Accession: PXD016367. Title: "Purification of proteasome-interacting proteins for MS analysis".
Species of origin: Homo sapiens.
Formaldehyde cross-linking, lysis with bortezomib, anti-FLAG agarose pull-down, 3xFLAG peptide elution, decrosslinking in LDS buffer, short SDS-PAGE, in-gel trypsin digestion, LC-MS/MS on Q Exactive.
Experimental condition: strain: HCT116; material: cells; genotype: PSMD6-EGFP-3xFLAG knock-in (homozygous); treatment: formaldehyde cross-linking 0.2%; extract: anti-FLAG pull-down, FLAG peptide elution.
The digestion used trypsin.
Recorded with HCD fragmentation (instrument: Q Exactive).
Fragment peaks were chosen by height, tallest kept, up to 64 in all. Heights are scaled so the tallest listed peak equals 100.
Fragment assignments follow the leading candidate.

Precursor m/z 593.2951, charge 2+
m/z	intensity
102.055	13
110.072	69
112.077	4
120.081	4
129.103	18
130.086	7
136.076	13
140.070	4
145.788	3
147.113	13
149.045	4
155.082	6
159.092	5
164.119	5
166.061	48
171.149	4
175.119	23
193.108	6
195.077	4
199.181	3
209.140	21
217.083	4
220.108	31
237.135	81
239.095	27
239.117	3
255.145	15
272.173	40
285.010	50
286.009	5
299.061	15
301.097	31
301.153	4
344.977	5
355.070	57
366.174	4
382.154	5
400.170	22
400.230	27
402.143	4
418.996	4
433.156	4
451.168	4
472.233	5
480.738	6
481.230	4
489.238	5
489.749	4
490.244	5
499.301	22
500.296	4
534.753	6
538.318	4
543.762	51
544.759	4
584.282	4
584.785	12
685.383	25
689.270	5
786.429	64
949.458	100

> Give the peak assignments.
H immonium = 110.072 | W immonium = 159.092 | y1 = 175.119 | a2 = 209.140 | b2 = 237.135 | y2-NH3 = 255.145 | y2 = 272.173 | internal-HM[Dioxidation] = 301.097 | b3-H2O = 382.154 | b3 = 400.170 | y3 = 400.230 | internal-HM[Dioxidation]T = 402.143 | internal-M[Dioxidation]TW-H2O = 433.156 | internal-M[Dioxidation]TW = 451.168 | y4 = 499.301 | y8-H2O(2+) = 534.753 | y8(2+) = 543.762 | prec-NH3(2+) = 584.785 | y5 = 685.383 | y6 = 786.429 | y7 = 949.458

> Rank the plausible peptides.
VHM[Dioxidation]TWVQPR (90%)

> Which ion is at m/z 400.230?
The identity of the m/z 400.230 peak is y3: the last 3 residues (QPR), charge 1+.

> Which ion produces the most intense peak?
It is y7 at m/z 949.458: the last 7 residues (MTWVQPR), charge 1+.